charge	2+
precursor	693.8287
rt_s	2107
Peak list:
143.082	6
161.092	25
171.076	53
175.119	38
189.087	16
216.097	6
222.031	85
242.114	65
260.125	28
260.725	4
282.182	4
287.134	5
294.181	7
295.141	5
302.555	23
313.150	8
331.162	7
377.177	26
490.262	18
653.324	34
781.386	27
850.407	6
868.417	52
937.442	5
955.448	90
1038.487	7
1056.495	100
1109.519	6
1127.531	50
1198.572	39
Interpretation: TSAATSSQYISDR [0.99]
PTMs: none; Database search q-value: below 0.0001; From protein: Protein ROOT HAIR DEFECTIVE 3 homolog (KK1_037609, A0A151RF05); Organism: Cajanus cajan; Neutral mass: 1385.643 Da; Order not shown by the fragments: T1-S2, S11-D12
Fragment annotation:
175.119: y1
377.177: y3
490.262: y4
653.324: y5
781.386: y6
868.417: y7
955.448: y8
1056.495: y9
1127.531: y10
1198.572: y11
189.087: b2
260.125: b3
331.162: b4
850.407: y7-H2O
937.442: y8-H2O
1038.487: y9-H2O
1109.519: y10-H2O
171.076: b2-H2O
242.114: b3-H2O
313.150: b4-H2O
161.092: a2
143.082: AA internal
216.097: SQ internal

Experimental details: Organism(s): Cajanus cajan. Leaf proteomes of pod borer susceptible Cajanus cajan and resistant wild relative Cajanus platycarpus are compared after Helicoverpa armigera herbivory. The design likely includes control and herbivore-fed leaves at time points such as 96 h. Sample conditions: material: leaf. The peptides come from proteins digested with trypsin. For these measurements the instrument was Q Exactive HF.